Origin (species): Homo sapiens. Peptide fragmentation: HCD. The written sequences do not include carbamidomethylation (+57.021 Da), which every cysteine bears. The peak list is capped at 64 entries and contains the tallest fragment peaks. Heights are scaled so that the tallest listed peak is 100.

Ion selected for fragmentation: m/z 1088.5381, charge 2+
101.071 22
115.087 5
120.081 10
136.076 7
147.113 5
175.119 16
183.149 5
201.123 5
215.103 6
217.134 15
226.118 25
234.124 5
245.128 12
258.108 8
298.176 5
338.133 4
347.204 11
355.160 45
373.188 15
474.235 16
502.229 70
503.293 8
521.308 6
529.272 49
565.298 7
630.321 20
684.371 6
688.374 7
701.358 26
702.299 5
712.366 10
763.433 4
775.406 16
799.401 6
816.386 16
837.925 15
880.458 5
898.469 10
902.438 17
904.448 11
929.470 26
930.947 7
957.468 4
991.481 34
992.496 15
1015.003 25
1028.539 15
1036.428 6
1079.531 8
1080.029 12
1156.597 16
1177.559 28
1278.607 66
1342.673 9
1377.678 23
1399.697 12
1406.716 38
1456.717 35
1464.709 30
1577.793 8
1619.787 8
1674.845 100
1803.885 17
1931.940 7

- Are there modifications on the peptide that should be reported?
  No, none to report.

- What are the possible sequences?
  FPQEPLSVTWSESGQGVTAR
Chance of being right: 0.99

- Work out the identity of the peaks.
  175.119 = y1; 347.204 = y3; 503.293 = y5; 688.374 = y7; 775.406 = y8; 904.448 = y9; 991.481 = y10; 1177.559 = y11; 1278.607 = y12; 1377.678 = y13; 1464.709 = y14; 1577.793 = y15; 1674.845 = y16; 837.925 = y16++; 1803.885 = y17; 1931.940 = y18; 1015.003 = y19++; 245.128 = b2; 373.188 = b3; 502.229 = b4; 712.366 = b6; 799.401 = b7; 898.469 = b8; 957.468 = y18-H2O++; 880.458 = b8-H2O; 217.134 = a2; 474.235 = a4; 684.371 = a6; 1079.531 = p-H2O++; 1080.029 = p-NH3++; 201.123 = LS internal; 226.118 = PQ internal; 258.108 = QE internal; 298.176 = PLS internal; 355.160 = PQE internal; 565.298 = PQEPL internal; 101.071 = imm(Q); 120.081 = imm(F)

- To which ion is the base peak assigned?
  Ion y16 is the peak at m/z 1674.845: the last 16 residues (PLSVTWSESGQGVTAR), charge 1+.

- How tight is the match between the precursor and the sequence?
  Since the calculated m/z is 1088.5371, the error works out to +0.9 ppm.

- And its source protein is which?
  Immunoglobulin heavy constant alpha 1 (IGHA1, P01876), residues 32 to 51.

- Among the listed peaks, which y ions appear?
  y1, y3, y5, y7, y8, y9, y10, y11, y12, y13, y14, y15, y16, y17, y18 and y19.